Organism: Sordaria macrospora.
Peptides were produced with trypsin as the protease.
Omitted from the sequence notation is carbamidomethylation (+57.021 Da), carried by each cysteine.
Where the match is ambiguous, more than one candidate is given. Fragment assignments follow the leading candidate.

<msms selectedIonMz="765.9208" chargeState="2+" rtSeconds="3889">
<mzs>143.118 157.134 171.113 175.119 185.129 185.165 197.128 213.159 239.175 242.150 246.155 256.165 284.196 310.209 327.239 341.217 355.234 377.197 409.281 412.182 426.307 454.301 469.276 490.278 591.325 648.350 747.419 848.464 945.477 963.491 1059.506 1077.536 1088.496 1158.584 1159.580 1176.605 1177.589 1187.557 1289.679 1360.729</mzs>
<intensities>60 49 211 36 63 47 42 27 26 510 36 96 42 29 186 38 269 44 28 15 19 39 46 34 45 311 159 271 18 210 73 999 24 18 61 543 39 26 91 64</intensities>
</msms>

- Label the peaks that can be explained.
  y1 (175.119), y2 (246.155), y3 (377.197), y4 (490.278), y5 (591.325), y6 (648.350), y7 (747.419), y8 (848.464), y9 (963.491), y10 (1077.536), y11 (1176.605), y12 (1289.679), y13 (1360.729), b2 (171.113), b3 (242.150), b4 (355.234), b5 (454.301), y9-H2O (945.477), y11-H2O (1158.584), y11-NH3 (1159.580), a2 (143.118), a4 (327.239), a5 (426.307), int. AL-CO (157.134), int. AL (185.129), int. LV-CO (185.165), int. LV (213.159), int. AAL (256.165), int. ALV (284.196)

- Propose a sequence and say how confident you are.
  {"VAALVNDTVGTLMAR": 0.99}

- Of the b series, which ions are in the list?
  b2, b3, b4 and b5.

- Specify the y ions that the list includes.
  y1, y2, y3, y4, y5, y6, y7, y8, y9, y10, y11, y12 and y13.

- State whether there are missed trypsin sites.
  No site was missed.